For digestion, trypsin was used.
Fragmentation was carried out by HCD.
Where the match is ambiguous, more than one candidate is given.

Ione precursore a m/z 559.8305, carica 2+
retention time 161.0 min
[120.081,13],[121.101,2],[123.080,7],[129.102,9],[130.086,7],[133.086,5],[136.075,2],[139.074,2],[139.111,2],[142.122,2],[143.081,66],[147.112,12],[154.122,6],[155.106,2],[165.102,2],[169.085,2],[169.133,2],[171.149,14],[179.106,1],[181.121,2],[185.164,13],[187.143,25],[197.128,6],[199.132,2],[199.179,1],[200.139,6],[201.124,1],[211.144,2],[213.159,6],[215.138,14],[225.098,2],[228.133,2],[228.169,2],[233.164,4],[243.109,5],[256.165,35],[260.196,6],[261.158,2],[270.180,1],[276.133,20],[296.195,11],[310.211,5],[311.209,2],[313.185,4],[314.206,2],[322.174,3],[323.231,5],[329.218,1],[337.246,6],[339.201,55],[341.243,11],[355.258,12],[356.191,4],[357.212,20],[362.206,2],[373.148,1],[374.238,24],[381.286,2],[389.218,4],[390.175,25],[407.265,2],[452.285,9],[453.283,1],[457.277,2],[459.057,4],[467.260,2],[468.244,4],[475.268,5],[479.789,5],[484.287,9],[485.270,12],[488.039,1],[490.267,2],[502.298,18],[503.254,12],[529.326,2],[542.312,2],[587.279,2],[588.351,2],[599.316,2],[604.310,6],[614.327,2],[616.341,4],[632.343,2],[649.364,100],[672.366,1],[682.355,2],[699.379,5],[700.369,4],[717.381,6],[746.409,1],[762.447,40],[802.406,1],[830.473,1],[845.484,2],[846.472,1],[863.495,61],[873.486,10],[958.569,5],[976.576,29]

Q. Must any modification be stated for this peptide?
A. Yes, namely carbamylation on the N-terminus.

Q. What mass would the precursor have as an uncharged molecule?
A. In daltons, 1117.646, from (m/z − 1.00728) × 2.

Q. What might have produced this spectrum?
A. [Carbamyl]-VLTLFQNIK
Estimated probability: 99%

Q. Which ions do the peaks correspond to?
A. imm F (120.08); y1-H2O (129.10); y1-NH3 (130.09); b1 (143.08); y1 (147.11); internal-LT-CO (187.14); internal-LT-H2O (197.13); internal-NI-CO (200.14); internal-LT (215.14); internal-NI (228.13); a2 (228.17); internal-LF-CO (233.16); internal-QN (243.11); b2 (256.17); y2 (260.20); internal-LF (261.16); internal-FQ (276.13); a3 (329.22); b3-H2O (339.20); internal-QNI (356.19); b3 (357.21); internal-TLF (362.21); y3 (374.24); internal-LFQ (389.22); internal-FQN (390.18); b4-H2O (452.29); y8-H2O++ (479.79); y4-H2O (484.29); y4-NH3 (485.27); internal-TLFQ (490.27); y4 (502.30); y5-NH3 (632.34); y5 (649.36); y6 (762.45); y7-H2O (845.48); y7-NH3 (846.47); y7 (863.50); y8-H2O (958.57); y8 (976.58)

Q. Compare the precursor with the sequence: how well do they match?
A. Computed m/z 559.8320, giving -2.8 ppm error.

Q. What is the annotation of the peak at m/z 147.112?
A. The ion at m/z 147.112 is y1, corresponding to the last residue (K), charge 1+.

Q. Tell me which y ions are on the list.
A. y1, y2, y3, y4, y5, y6, y7 and y8.

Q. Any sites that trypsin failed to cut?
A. None present.